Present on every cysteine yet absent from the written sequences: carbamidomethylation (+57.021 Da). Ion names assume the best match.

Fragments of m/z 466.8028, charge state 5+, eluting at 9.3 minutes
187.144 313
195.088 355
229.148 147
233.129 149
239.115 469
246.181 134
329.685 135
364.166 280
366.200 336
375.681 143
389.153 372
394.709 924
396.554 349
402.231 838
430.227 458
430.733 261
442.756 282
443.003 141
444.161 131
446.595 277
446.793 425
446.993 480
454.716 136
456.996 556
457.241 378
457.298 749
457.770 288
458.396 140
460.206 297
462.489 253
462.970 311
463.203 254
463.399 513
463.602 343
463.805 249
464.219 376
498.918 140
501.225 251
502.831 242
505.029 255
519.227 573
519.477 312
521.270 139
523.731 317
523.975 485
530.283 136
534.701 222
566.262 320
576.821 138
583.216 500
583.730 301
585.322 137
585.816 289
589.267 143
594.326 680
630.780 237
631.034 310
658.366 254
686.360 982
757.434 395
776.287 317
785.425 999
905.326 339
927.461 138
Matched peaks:
519.227: b9 2+
463.399: prec-NH3 5+
446.993: y18 5+ 13C2
239.115: b2
446.793: y18 5+ 13C
389.153: y9 3+
463.602: prec-NH3 5+ 13C
905.326: y7
776.287: y6
364.166: y3
446.595: y18 5+
463.203: prec-H2O 5+
501.225: y4
463.805: prec-NH3 5+ 13C2
534.701: y8 2+
375.681: b6 2+
454.716: b8 2+
444.161: y7-H2O 2+
Proposed sequence: THMRSHTGEKPYECDHCGK
P(correct): 99%
Calculated mass: 2328.9787 Da | Precursor error: -0.4 ppm | Matched intensity: 26% | Cleavages seen: 11 of 18 | Source protein: Zinc finger protein 317 (ZNF317, Q96PQ6) | Residues: 519-537 | Species: Homo sapiens | Neutral mass: 2328.978 Da

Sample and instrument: Sample: Homo sapiens. Recorded for this sample: strain: U2OS; treatment: untreated; time: 0 h; extract: His10-SUMO-2 conjugate purification (denaturing). Cleavage enzyme: trypsin. Precursors were fragmented using HCD.